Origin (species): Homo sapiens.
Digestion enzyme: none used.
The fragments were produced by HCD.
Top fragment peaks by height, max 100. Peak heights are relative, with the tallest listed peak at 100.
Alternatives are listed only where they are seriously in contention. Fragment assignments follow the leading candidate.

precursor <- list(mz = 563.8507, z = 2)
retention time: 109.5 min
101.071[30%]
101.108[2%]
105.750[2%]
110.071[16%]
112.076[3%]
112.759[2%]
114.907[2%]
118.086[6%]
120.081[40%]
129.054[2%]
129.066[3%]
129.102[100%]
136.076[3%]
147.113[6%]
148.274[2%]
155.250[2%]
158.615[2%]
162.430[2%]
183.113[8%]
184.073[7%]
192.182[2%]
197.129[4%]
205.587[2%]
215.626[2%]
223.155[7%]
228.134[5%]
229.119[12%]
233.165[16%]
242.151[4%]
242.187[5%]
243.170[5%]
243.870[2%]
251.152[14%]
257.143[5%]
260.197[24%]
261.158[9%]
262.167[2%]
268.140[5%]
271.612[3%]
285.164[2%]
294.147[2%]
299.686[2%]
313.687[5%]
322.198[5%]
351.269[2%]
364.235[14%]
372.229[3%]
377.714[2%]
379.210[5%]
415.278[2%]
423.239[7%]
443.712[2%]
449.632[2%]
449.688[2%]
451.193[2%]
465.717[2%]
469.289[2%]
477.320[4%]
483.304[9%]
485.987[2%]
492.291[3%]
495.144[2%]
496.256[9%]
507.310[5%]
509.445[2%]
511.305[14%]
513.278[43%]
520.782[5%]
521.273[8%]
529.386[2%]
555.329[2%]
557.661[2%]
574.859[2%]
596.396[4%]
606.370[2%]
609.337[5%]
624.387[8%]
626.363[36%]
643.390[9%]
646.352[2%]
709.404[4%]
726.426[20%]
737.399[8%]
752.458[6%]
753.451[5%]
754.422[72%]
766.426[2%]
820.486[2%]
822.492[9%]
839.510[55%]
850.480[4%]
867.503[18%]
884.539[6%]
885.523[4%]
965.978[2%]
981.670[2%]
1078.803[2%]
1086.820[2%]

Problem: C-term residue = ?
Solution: Leucine or isoleucine, written L/I.

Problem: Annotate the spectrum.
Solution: y2 +KL (260.20), b2 +QR (285.16), b4 +LD (513.28), b4++ (257.14), b5 +L (626.36), b5++ (313.69), b6 +Q (754.42), b6++ (377.71), b7 +I (867.50), y2-H2O (242.19), y2-NH3 (243.17), b2-NH3 (268.14), b4-NH3 (496.26), b5-NH3 (609.34), b6-NH3 (737.40), b7-NH3 (850.48), a1 (101.07), a6 (726.43), a7 (839.51), imm(K) (101.11)

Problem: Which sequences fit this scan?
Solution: QRLDLQIKL (95%)

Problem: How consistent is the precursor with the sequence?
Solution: From the calculated m/z, 563.8508, an error of -0.1 ppm follows.

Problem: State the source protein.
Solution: LysM and putative peptidoglycan-binding domain-containing protein 2 (LYSMD2, Q8IV50), residues 181 to 189.

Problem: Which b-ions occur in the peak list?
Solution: b2, b4, b5, b6 and b7.

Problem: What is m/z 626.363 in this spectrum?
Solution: Identity of m/z 626.363: b5 - the first 5 residues (QRLDL), charge 1+.